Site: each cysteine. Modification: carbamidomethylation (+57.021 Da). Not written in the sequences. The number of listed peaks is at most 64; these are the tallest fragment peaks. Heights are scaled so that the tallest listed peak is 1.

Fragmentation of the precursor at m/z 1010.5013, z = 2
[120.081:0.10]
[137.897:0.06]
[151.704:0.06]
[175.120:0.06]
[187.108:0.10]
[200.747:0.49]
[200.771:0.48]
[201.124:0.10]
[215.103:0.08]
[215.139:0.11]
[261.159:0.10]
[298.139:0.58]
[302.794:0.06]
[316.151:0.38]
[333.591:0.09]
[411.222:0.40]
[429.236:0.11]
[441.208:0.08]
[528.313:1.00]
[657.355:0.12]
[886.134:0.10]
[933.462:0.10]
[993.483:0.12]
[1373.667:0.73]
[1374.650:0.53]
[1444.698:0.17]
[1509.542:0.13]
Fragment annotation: 528.313 [y5], 657.355 [y6], 933.462 [y8], 1373.667 [y13], 1444.698 [y14], 215.103 [b2], 316.151 [b3], 429.236 [b4], 298.139 [b3-H2O], 411.222 [b4-H2O], 187.108 [a2], 201.124 [internal-VT], 215.139 [internal-TL], 261.159 [internal-LF], 441.208 [internal-PSNAA], 120.081 [imm F]
Top candidate: DVTLFAPSNAAFEEPGVQK
Estimated probability: 90%
Modifications: none
Chemical formula: C91H138N22O30
Calculated mass: 2018.9949 Da
Matched intensity: 66%
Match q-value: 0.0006
From protein: Fasciclin-1 isoform X1 (LOC411344, A0A7M7MN03)
Precursor neutral mass: 2018.988 Da

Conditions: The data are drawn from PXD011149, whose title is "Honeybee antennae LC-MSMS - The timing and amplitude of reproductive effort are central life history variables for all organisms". The biological material was derived from Apis mellifera. The peptides result from digestion with trypsin. The measurements were made on Q Exactive.